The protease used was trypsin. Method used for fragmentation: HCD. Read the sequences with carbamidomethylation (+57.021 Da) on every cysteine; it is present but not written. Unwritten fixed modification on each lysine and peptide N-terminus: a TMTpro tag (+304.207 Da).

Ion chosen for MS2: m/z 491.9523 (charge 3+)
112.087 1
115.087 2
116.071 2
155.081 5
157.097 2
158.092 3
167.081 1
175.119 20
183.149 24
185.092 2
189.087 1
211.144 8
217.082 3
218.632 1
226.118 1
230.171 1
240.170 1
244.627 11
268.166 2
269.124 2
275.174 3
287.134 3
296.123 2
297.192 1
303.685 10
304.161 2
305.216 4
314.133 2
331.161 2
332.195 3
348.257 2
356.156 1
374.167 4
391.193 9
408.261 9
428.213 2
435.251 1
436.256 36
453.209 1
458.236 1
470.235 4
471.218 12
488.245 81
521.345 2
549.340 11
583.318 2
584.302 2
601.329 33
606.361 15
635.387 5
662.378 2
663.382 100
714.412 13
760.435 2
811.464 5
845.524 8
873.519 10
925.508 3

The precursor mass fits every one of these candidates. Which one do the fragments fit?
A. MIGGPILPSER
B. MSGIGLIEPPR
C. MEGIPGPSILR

A. b and y ions matched in the spectrum: 15 for A, 2 for B and 2 for C.

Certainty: almost certain
Peak labels:
mz,ion
663.382,b4
488.245,y4
436.256,b1
601.329,y5
183.149,internal-PI-CO
175.119,y1
606.361,b3
714.412,y6
471.218,y4-NH3
244.627,y4^2+
549.340,b2
873.519,b6
391.193,y3
408.261,a1
845.524,a6
211.144,internal-PI
811.464,y7
635.387,a4
155.081,internal-GP
470.235,y4-H2O
374.167,y3-NH3
305.216,intact tag
158.092,y1-NH3
925.508,y9
217.082,internal-SE
287.134,y2-NH3
584.302,y5-NH3
304.161,y2
185.092,internal-PS
521.345,a2
760.435,b5
314.133,internal-PSE
296.123,internal-PSE-H2O
583.318,y5-H2O
157.097,internal-PS-CO
268.166,internal-GPI
167.081,internal-PS-H2O
112.087,immonium R-NH3
189.087,internal-SE-CO